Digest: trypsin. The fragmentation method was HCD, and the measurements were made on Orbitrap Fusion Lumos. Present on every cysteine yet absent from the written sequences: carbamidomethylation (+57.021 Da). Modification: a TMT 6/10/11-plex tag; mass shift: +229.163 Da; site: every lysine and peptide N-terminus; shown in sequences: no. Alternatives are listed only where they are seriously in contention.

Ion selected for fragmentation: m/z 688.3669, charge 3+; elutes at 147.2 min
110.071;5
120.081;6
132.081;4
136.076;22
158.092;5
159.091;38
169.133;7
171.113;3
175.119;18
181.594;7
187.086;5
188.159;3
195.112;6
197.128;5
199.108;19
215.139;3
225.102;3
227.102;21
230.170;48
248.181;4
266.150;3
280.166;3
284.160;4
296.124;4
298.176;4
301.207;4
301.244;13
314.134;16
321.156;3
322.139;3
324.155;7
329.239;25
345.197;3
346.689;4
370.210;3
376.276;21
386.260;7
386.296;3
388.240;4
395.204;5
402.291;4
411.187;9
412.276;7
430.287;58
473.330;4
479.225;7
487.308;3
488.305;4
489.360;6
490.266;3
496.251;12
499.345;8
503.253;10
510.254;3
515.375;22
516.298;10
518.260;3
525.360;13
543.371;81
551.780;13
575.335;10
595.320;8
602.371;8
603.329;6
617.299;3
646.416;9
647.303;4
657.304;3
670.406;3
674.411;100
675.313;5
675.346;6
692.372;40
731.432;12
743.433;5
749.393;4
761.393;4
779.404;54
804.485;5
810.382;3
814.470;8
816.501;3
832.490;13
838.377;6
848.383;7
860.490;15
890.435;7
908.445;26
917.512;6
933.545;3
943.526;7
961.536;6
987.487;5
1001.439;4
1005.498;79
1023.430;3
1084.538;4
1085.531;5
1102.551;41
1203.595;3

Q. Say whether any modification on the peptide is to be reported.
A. No.

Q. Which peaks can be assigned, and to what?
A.
y1: 175.119
y3: 395.204
y4: 496.251
y5: 595.320
y6: 692.372
y6++: 346.689
y7: 779.404
y8: 908.445
y9: 1005.498
y9++: 503.253
y10: 1102.551
y10++: 551.780
y11: 1203.595
b1: 329.239
b2: 430.287
b3: 543.371
b4: 674.411
b5: 860.490
b6: 961.536
y1-NH3: 158.092
y2-NH3: 321.156
y4-NH3: 479.225
y6-NH3: 675.346
y7-H2O: 761.393
y8-H2O: 890.435
y9-H2O: 987.487
y10-H2O: 1084.538
y10-NH3: 1085.531
b2-H2O: 412.276
b3-H2O: 525.360
b6-H2O: 943.526
a1: 301.244
a2: 402.291
a3: 515.375
a4: 646.416
a5: 832.490
a6: 933.545
internal PV-CO: 169.133
internal TP-CO: 171.113
internal PP: 195.112
internal PV: 197.128
internal TP: 199.108
internal TI: 215.139
internal PE: 227.102
internal SPV-H2O: 266.150
internal PVT-H2O: 280.166
internal SPV: 284.160
internal PES-H2O: 296.124
internal PVT: 298.176
internal PES: 314.134
internal TGY: 322.139
internal PPE: 324.155
internal PPES: 411.187
internal PESPV: 510.254
internal PVTGY: 518.260
imm. Y: 136.076
imm. W: 159.091
intact tag: 230.170

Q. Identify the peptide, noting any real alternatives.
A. VTIMWTPPESPVTGYR (prob. 99%)

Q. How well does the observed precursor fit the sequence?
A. Theoretical m/z 688.3660; mass error +1.4 ppm.

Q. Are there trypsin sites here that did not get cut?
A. No missed sites.